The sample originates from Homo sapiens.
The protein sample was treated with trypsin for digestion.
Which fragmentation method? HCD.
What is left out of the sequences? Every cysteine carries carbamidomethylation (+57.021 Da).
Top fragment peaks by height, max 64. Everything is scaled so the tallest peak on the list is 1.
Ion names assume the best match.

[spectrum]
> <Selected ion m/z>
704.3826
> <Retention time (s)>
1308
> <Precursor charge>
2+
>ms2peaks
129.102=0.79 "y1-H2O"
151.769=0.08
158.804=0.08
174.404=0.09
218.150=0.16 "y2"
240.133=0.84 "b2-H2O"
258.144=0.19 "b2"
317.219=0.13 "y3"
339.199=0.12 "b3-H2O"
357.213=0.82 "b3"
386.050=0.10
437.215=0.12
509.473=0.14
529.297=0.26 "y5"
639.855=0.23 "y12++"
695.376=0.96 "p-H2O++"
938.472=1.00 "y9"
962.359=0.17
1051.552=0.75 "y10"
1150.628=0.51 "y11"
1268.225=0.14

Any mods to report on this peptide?
None.

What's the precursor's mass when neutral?
1406.751 Da. Working: subtract the proton mass 1.00728 from the m/z, then multiply by 2.

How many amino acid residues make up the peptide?
Its length is 13 residues.

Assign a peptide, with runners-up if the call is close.
- EKVLGTNHPDVAK [firm]

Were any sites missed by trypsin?
1 in total, after K2.